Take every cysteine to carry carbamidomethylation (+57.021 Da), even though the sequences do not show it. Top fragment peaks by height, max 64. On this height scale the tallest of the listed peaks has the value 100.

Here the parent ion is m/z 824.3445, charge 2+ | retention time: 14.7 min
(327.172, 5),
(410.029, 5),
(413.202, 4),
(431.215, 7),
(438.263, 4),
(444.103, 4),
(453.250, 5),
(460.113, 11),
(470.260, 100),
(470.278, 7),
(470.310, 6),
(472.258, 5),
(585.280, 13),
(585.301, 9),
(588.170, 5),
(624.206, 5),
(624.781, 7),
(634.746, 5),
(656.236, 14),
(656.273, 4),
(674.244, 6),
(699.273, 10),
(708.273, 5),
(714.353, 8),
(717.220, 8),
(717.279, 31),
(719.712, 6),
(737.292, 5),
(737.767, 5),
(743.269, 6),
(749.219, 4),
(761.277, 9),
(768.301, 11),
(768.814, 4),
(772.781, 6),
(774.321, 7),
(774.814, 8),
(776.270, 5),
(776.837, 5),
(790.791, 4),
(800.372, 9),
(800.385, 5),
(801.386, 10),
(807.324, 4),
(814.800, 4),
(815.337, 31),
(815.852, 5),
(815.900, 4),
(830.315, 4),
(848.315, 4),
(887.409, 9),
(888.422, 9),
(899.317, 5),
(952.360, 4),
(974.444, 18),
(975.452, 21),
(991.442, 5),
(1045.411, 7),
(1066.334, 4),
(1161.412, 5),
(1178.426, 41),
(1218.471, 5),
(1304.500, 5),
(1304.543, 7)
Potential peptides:
  LTESY[Phospho]SSSQDPPEK	0.99
Theoretical neutral mass: 1646.6713 Da
Matched intensity: 58%
Cleavages seen: 8 of 13
Observed mass: 1646.674 Da
Residues whose order the peaks leave open: L1-T2, S8-Q9, P11-K14
Ion assignments: 413.202 = b4-H2O; 431.215 = b4; 460.113 = internal ESY[Phospho]; 470.260 = y4; 585.280 = y5; 656.236 = b5-H2O; 674.244 = b5; 708.273 = y12-H2O^2; 717.279 = y12^2; 743.269 = b6-H2O; 761.277 = b6; 800.372 = y7; 815.337 = prec-H2O^2; 848.315 = b7; 887.409 = y8; 974.444 = y9; 975.452 = y9 isotope; 1161.412 = b10-NH3; 1178.426 = b10; 1304.500 = y11

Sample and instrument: Biological source: Homo sapiens. Sample conditions: strain: HEK293T; material: cell lysate; extract: TiO2 phosphopeptide enrichment. enzyme=trypsin.